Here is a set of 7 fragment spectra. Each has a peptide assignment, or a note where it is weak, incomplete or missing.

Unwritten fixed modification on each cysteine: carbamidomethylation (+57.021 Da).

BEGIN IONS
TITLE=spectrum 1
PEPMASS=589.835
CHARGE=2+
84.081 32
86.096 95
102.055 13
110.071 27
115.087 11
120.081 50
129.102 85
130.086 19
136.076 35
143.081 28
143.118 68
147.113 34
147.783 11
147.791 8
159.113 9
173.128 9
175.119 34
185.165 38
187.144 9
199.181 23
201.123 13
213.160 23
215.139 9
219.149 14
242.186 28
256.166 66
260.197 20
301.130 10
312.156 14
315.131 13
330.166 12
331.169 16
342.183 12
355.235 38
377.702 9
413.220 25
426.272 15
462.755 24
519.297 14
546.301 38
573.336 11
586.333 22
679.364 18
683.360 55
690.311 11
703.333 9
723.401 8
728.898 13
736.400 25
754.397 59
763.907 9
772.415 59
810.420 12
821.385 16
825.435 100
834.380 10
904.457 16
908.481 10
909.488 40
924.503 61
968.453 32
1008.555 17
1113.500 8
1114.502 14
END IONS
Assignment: [Acetyl]-VIVAAHGNSLR
Probability: 99%
Chemical formula: C51H87N17O15
Annotated peaks: 86.096 L/I immonium, 110.071 H immonium, 175.119 y1+, 342.183 y6++, 355.235 IVAA internal, 377.702 y7++, 413.220 y8++, 462.755 y9++, 519.297 y10++, 546.301 y5+, 683.360 y6+, 754.397 y7+, 825.435 y8+, 924.503 y9+

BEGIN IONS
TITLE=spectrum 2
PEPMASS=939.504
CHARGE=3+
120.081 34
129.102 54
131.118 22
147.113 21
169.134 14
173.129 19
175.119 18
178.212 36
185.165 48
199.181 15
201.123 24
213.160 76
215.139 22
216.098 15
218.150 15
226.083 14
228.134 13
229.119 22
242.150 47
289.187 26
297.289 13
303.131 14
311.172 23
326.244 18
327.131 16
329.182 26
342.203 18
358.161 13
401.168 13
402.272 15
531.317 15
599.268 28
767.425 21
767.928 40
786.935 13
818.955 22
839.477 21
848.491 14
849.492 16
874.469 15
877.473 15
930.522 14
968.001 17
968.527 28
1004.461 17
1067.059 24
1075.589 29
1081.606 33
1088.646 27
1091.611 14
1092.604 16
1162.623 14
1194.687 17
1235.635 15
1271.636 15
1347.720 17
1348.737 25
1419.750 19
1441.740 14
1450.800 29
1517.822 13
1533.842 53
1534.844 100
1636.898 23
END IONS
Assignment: not identified

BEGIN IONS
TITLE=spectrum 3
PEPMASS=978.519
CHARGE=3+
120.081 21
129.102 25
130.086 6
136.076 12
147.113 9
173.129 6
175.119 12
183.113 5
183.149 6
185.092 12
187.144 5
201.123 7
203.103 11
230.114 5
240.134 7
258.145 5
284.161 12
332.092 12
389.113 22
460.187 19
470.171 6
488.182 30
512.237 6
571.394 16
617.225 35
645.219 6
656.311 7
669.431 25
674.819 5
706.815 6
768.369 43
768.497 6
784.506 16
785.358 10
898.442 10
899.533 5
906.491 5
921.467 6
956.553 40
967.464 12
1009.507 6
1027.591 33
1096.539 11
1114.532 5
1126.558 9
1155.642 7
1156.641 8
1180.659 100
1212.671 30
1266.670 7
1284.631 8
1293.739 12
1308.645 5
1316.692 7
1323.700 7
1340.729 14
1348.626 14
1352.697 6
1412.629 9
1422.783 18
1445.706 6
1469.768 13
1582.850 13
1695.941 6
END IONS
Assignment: TTVTGVEM[Oxidation]FQKILEQGQAGDNVGLLLR
Probability: 99%
Chemical formula: C127H213N35O42S
Annotated peaks: 120.081 F immonium, 175.119 y1+, 185.092 b2-H2O+, 203.103 b2+, 240.134 VTG-H2O internal, 258.145 VTG internal, 284.161 b3-H2O+, 571.394 y5+, 784.506 y7+, 899.533 y8+, 956.553 y9+, 1009.507 b19-NH3++, 1027.591 y10+, 1155.642 y11+, 1156.641 y11+ iso1, 1212.671 y12+, 1316.692 y24++, 1340.729 y13+, 1469.768 y14+, 1582.850 y15+, 1695.941 y16+

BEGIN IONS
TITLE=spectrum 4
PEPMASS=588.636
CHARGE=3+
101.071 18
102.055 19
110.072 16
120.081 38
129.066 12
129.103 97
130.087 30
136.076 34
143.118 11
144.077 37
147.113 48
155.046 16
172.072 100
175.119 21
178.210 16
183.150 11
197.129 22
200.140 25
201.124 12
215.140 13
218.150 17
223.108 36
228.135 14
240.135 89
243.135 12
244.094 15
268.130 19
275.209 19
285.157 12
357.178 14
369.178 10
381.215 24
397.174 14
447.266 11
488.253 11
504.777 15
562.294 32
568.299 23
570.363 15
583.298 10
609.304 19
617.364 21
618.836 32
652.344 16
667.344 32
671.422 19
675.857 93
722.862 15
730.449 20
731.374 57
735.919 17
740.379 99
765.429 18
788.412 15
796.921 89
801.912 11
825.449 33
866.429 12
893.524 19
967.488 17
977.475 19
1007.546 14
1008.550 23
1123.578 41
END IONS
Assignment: [Acetyl]-QIENIDDKIRDYAK picked at isotope +1
Probability: 75%
Other possibilities: [Acetyl]-Q[Deamidated]IENIDDKIRDYAK (prob. 25%)
The 1 Da shift has two readings: isotope or deamidation.
Annotated peaks for the leading candidate: 101.071 Q immonium, 102.055 E immonium, 129.103 y1-H2O+, 130.087 y1-NH3+, 136.076 Y immonium, 147.113 y1+, 200.140 y2-H2O+, 201.124 y2-NH3+, 215.140 IE-CO internal, 218.150 y2+, 228.135 NI internal, 243.135 IE internal, 244.094 EN internal, 357.178 IEN internal, 381.215 y3+, 447.266 y7++, 504.777 y8++, 562.294 y9++, 618.836 y10++, 652.344 y5+, 667.344 y11-NH3++, 675.857 y11++, 731.374 y12-H2O++, 740.379 y12++, 765.429 y6+, 788.412 y13-NH3++, 796.921 y13++, 893.524 y7+, 1008.550 y8+, 1123.578 y9+

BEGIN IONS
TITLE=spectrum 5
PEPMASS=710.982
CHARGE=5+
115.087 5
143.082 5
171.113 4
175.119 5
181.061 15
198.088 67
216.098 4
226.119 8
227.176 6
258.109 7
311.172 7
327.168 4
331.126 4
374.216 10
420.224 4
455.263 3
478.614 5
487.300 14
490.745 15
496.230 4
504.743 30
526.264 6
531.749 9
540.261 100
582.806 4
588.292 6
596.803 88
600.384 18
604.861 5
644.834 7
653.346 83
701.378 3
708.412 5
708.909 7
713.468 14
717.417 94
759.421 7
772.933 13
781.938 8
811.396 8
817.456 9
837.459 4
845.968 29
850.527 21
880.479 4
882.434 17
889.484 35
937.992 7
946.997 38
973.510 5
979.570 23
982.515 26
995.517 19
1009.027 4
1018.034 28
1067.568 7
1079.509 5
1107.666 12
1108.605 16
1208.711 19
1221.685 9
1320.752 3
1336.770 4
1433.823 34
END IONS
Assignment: MITGAAQM[Oxidation]DAAILLVAADSGAEPQTKEHLLLAQR picked at isotope +1
Probability: 80%
Other possibilities: M[Oxidation]ITGAAQMDAAILLVAADSGAEPQTKEHLLLAQR picked at isotope +1 (prob. 10%)
Too few site-determining ions to place the modification firmly.
Annotated peaks for the leading candidate: 115.087 AA-CO internal, 143.082 AA internal, 171.113 VA internal, 175.119 y1+, 198.088 SGA-H2O internal, 216.098 SGA internal, 226.119 PQ internal, 227.176 IL internal, 258.109 DAA internal, 327.168 PQT internal, 331.126 ADSG internal, 374.216 y3+, 455.263 PQTK internal, 478.614 y12+++, 487.300 y4+, 600.384 y5+, 604.861 y10++, 708.412 y12-H2O++, 708.909 y12-NH3++, 713.468 y6+, 717.417 y12++, 772.933 y13-H2O++, 781.938 y13++, 817.456 y14++, 837.459 y15-NH3++, 845.968 y15++, 850.527 y7+, 880.479 y16-H2O++, 889.484 y16++, 937.992 y17-H2O++, 946.997 y17++, 973.510 y18-H2O++, 979.570 y8+, 982.515 y18++, 1009.027 y19-H2O++, 1018.034 y19++, 1067.568 y20++, 1107.666 y9+, 1208.711 y10+, 1336.770 y11+, 1433.823 y12+

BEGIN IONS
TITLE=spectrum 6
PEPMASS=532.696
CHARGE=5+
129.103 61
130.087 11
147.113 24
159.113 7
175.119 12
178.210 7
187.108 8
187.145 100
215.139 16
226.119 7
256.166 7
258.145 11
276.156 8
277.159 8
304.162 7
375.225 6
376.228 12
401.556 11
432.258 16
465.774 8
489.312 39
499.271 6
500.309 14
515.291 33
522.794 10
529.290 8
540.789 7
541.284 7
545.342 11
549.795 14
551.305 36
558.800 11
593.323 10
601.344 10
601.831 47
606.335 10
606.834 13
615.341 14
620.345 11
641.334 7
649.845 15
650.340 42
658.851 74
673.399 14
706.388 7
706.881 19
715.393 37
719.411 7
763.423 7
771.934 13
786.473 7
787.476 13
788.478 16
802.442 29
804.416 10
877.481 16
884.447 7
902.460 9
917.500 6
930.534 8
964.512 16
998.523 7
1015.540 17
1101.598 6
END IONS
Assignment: unidentified

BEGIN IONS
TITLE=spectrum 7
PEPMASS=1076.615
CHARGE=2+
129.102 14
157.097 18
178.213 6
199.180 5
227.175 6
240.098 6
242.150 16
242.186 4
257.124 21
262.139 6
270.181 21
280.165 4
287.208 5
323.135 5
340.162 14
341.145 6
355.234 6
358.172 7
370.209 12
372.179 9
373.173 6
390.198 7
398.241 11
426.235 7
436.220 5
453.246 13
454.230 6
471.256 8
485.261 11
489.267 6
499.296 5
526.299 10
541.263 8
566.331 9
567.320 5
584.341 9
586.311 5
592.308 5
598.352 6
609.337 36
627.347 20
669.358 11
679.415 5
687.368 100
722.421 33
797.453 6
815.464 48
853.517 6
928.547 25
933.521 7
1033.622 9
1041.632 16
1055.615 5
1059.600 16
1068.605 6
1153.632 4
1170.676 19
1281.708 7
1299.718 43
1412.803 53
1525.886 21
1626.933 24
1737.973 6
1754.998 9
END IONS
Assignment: [Acetyl]-LIQ[Deamidated]QTIIEEIIKPTVQDK
Probability: 85%
Chemical formula: C97H166N22O32
Annotated peaks: 129.102 y1-H2O+, 199.180 II-CO internal, 227.175 II internal, 242.186 IK internal, 262.139 y2+, 372.179 IEE internal, 373.173 y3-NH3+, 390.198 y3+, 426.235 PTVQ internal, 471.256 y4-H2O+, 485.261 IIEE internal, 489.267 y4+, 541.263 PTVQD internal, 669.358 y6-H2O+, 687.368 y6+, 797.453 y7-H2O+, 815.464 y7+, 928.547 y8+, 933.521 y16-H2O++, 1041.632 y9+, 1170.676 y10+, 1281.708 y11-H2O+, 1299.718 y11+, 1412.803 y12+, 1525.886 y13+, 1626.933 y14+, 1737.973 y15-NH3+, 1754.998 y15+

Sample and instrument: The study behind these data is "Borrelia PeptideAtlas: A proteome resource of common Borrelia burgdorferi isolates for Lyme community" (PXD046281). The sample originates from Borreliella burgdorferi. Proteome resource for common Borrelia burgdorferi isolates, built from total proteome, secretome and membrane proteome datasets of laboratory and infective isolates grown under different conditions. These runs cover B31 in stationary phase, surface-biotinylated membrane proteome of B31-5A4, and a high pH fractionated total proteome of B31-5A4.